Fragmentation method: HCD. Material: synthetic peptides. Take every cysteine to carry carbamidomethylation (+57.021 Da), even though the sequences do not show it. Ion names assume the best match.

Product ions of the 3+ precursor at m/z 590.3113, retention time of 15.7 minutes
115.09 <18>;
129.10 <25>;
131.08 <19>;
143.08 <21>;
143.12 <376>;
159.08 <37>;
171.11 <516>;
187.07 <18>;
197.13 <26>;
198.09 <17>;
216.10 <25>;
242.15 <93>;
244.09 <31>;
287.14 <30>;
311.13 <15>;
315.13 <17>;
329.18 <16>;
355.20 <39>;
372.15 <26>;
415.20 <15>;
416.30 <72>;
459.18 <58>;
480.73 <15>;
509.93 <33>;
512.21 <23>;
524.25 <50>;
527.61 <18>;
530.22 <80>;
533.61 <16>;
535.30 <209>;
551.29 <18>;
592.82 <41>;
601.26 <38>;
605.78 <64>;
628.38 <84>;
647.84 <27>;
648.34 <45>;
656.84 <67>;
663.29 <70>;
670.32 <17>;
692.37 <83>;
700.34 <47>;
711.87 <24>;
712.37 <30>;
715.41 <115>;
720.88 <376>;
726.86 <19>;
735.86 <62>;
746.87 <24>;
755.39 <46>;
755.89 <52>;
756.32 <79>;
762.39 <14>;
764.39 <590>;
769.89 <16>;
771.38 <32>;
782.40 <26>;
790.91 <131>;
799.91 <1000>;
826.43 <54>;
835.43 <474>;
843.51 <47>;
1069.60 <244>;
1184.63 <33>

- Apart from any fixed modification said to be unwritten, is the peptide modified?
  None to report.

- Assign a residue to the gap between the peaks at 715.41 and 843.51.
  It works out to 128.10, which fits lysine (K) (residue mass 128.09).

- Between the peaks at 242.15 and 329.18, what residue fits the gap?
  The two peaks differ by 87.03; this matches serine (S), residue mass 87.03.

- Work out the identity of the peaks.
  y3+ at 416.30, y5+ at 628.38, y6+ at 715.41, y7+ at 843.51, y9+ at 1069.60, y9++ at 535.30, y10+ at 1184.63, y10++ at 592.82, y11++ at 656.84, y12++ at 692.37, y13++ at 720.88, y14++ at 764.39, y14+++ at 509.93, y15++ at 799.91, y15+++ at 533.61, y16++ at 835.43, b2+ at 171.11, b3+ at 242.15, b4+ at 329.18, y1-H2O+ at 129.10, y11-H2O++ at 647.84, y11-NH3++ at 648.34, y13-H2O++ at 711.87, y13-NH3++ at 712.37, y14-H2O++ at 755.39, y14-NH3++ at 755.89, y15-H2O++ at 790.91, y16-H2O++ at 826.43, a2+ at 143.12, int. AA-CO at 115.09, int. AS-CO at 131.08, int. AA at 143.08, int. AS at 159.08, int. ASG-H2O at 198.09, int. ASG at 216.10, int. QD at 244.09, int. AASG at 287.14, int. AQD at 315.13, int. PEK at 355.20, int. GAQD at 372.15

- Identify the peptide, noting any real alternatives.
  {"VAASGAQDPEKSPDRLK": "99%"}